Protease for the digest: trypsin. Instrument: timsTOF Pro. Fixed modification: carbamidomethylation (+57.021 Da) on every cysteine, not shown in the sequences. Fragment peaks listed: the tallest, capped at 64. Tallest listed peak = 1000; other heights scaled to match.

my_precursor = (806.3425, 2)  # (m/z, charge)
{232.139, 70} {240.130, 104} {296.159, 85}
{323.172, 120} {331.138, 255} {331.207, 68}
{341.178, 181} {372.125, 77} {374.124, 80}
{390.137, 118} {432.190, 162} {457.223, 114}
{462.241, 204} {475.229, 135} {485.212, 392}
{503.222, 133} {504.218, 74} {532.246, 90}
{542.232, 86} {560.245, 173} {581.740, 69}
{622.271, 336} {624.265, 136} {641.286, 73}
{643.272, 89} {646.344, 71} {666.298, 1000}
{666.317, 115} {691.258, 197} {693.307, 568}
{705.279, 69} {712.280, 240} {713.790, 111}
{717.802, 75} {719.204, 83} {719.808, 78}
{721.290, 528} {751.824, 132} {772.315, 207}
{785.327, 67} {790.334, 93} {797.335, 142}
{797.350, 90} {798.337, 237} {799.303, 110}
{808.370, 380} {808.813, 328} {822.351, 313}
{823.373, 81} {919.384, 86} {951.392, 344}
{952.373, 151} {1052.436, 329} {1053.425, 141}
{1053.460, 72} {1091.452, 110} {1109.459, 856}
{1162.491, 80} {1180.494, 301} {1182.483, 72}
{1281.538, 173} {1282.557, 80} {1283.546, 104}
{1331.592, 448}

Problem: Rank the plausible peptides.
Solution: GICTAGTEEACMVGR (confident)

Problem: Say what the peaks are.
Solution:
mz,ion
232.14,y2
331.14,b3
331.21,y3
390.14,internal CTAG
432.19,b4
462.24,y4
475.23,a5
485.21,b5-H2O
503.22,b5
532.25,a6
542.23,b6-H2O
560.25,b6
581.74,y11-H2O^2+
622.27,y5
641.29,y12^2+
643.27,b7-H2O
693.31,y6
712.28,y13-H2O^2+
721.29,y13^2+
772.32,b8-H2O
790.33,b8
797.35,p-H2O^2+
822.35,y7
919.38,b9
951.39,y8
1052.44,y9
1091.45,y10-H2O
1109.46,y10
1162.49,y11-H2O
1180.49,y11
1281.54,y12

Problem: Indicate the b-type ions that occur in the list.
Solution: b3, b4, b5, b6, b8 and b9.

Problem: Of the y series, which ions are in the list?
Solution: y2, y3, y4, y5, y6, y7, y8, y9, y10, y11, y12 and y13.